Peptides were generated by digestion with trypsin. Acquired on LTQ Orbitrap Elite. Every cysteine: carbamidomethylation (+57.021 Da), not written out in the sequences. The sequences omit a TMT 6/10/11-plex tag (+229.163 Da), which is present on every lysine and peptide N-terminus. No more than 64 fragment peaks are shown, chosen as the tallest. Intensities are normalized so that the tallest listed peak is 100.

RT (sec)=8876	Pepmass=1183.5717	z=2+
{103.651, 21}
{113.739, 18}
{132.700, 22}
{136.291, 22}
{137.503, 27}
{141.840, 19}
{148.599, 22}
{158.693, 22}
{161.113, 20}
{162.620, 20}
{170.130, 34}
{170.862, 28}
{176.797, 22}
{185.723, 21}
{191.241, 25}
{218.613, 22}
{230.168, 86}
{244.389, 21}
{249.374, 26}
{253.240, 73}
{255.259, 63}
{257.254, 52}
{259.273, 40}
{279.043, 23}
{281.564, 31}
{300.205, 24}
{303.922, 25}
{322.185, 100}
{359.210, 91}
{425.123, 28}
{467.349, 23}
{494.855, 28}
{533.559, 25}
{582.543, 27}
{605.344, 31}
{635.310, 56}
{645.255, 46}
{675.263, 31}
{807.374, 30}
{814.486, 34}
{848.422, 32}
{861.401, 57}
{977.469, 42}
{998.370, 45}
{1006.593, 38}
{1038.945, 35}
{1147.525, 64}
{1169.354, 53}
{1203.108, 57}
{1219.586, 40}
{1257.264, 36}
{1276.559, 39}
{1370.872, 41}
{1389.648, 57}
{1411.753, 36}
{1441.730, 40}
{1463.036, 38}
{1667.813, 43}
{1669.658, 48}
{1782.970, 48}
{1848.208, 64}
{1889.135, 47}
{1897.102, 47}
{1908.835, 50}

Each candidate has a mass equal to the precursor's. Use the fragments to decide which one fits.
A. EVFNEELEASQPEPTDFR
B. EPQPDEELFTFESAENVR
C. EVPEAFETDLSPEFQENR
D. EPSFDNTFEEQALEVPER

EVFNEELEASQPEPTDFR (A). Counting the matched b and y ions gives 12 for A, 1 for B, 2 for C and 1 for D.

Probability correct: 99%
What each peak is: 322.185 = y2+, 635.310 = y5+, 861.401 = y7+, 1147.525 = y10+, 1276.559 = y11+, 1389.648 = y12+, 1908.835 = y16+, 359.210 = b1+, 605.344 = b3+, 848.422 = b5+, 977.469 = b6+, 1219.586 = b8+, 230.168 = cleaved tag